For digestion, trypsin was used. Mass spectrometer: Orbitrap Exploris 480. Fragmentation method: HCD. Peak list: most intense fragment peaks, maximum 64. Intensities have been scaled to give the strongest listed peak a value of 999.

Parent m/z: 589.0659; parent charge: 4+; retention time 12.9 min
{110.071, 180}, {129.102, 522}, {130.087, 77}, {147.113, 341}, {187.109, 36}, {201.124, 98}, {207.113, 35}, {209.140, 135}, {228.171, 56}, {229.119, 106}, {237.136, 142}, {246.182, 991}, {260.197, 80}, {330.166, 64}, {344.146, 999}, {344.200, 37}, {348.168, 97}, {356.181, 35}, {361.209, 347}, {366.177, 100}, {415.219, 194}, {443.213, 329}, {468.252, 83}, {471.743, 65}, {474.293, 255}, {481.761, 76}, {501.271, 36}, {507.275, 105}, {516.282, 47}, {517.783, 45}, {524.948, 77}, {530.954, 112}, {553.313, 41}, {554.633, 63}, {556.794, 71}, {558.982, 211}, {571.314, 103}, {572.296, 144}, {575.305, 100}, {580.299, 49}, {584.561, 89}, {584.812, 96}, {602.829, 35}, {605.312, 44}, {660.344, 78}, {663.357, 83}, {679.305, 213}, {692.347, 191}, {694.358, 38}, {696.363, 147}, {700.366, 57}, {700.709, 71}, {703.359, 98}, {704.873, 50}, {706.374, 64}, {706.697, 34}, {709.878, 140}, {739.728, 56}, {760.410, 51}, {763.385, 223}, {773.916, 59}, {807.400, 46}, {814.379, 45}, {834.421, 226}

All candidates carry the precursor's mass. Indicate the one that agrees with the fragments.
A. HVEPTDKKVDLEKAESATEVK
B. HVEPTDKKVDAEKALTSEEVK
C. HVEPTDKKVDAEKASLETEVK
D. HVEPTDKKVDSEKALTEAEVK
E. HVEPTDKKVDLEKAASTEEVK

E, i.e. HVEPTDKKVDLEKAASTEEVK. Matched b and y fragment ions: 25 for A, 20 for B, 19 for C, 18 for D and 28 for E.

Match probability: 99%
Identified fragments: 110.071 is imm. H, 129.102 is y1-H2O, 130.087 is y1-NH3, 147.113 is y1, 201.124 is internal VE-CO, 209.140 is a2, 228.171 is y2-H2O, 229.119 is internal VE, 237.136 is b2, 246.182 is y2, 348.168 is b3-H2O, 366.177 is b3, 468.252 is b8(2+), 481.761 is y9(2+), 507.275 is b13(3+), 516.282 is y14(3+), 517.783 is b9(2+), 530.954 is b14(3+), 554.633 is b15(3+), 558.982 is y15(3+), 575.305 is b10(2+), 584.561 is parent-H2O(4+), 584.812 is parent-NH3(4+), 602.829 is y11(2+), 605.312 is y5, 660.344 is y12(2+), 663.357 is y18(3+), 679.305 is b6, 692.347 is y6, 696.363 is b12(2+), 703.359 is b19(3+), 706.374 is y19(3+), 709.878 is y13(2+), 760.410 is b13(2+), 763.385 is y7, 773.916 is y14(2+), 807.400 is b7, 834.421 is y8